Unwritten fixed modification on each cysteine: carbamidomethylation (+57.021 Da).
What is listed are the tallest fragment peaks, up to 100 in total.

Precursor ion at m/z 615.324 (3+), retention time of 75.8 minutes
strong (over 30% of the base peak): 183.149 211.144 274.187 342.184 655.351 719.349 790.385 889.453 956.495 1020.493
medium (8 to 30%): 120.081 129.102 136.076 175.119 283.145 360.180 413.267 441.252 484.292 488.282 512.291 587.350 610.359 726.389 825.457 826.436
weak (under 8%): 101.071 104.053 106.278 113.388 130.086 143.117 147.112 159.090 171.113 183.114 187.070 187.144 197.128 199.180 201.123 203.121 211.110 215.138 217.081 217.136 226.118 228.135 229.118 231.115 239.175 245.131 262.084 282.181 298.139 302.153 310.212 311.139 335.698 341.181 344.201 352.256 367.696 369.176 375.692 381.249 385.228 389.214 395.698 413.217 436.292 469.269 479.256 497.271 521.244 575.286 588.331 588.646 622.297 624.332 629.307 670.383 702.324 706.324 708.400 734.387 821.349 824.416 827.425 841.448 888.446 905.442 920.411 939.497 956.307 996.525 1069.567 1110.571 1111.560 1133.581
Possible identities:
#1 KDGPVITDLGNM[Oxidation]VVDVR: 99%
Theoretical neutral mass: 1842.9509 Da | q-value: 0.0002 | From protein: ribose-5-phosphate isomerase (AXG93_4332s1150, A0A176W2D7) | Order taken from the database: K1-V5
Ions assigned: y1 (175.119), y2 (274.187), y3 (389.214), y4 (488.282), y5 (587.350), y6 (734.387), y6²⁺ (367.696), y8 (905.442), y10 (1133.581), b5 (497.271), b6 (610.359), b8 (826.436), b9 (939.497), b10 (996.525), b11 (1110.571), b12²⁺ (629.307), y6-CH4SO (670.383), y6-CH4SO²⁺ (335.698), y8-CH4SO (841.448), y10-CH4SO (1069.567), b2-H2O (226.118), b3-H2O (283.145), b5-H2O (479.256), imm. M (104.053)

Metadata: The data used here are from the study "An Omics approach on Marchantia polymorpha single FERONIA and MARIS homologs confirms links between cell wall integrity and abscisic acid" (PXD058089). This sample is of Marchantia polymorpha origin. Sample conditions: run type: fraction series; material: thallus with rhizoids; pooled conditions: Tak-1, Tak-2, Mpfer-1, Mpmri-1; extract: strong cation exchange fractionation; fraction: SCX fraction 6. The peptides result from digestion with trypsin. The spectra come from Q Exactive Plus, and fragmentation was by HCD.